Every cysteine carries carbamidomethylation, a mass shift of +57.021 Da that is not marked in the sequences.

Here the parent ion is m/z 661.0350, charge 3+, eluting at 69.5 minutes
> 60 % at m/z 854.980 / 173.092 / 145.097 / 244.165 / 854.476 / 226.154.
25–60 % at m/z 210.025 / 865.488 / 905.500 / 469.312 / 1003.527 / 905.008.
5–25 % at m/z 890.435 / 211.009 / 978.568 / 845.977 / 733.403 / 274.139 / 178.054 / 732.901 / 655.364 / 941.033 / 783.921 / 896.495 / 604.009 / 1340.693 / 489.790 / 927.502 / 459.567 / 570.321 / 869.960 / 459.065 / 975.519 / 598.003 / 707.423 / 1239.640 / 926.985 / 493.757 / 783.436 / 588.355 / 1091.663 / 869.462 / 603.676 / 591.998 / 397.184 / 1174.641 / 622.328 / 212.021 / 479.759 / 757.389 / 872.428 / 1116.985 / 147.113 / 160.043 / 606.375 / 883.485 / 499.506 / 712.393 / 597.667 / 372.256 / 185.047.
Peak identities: 147.113 = y1, 244.165 = y2, 372.256 = y3, 469.312 = y4, 606.375 = y5, 707.423 = y6, 865.488 = y8, 978.568 = y9, 489.790 = y9^2, 1091.663 = y10, 854.476 = y15^2, 905.008 = y16^2, 173.092 = b2, 274.139 = b3, 890.435 = b8, 1003.527 = b9, 869.462 = b16^2, 226.154 = y2-18, 845.977 = y15-17^2, 896.495 = y16-17^2, 872.428 = b8-18, 493.757 = b9-17^2, 145.097 = a2, 975.519 = a9, 655.364 = prec-17^3, 397.184 = internal-GTTH, 854.980 = y15^2+i, 869.960 = b16^2+i
Match: TATPERFSILGTTHPKPK - confident
Elemental formula: C89H145N25O26; Precursor mass error: +2.0 ppm; Intensity explained: 66%; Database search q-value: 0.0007; Observed mass: 1980.083 Da; Residues the ladder does not order: T1-A2, P4-S8, G11-T12

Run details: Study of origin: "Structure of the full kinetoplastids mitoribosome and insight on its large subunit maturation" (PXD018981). Species listed for the study: Leishmania tarentolae and Trypanosoma cruzi cruzi. For digestion, trypsin was used. The data come from Q Exactive.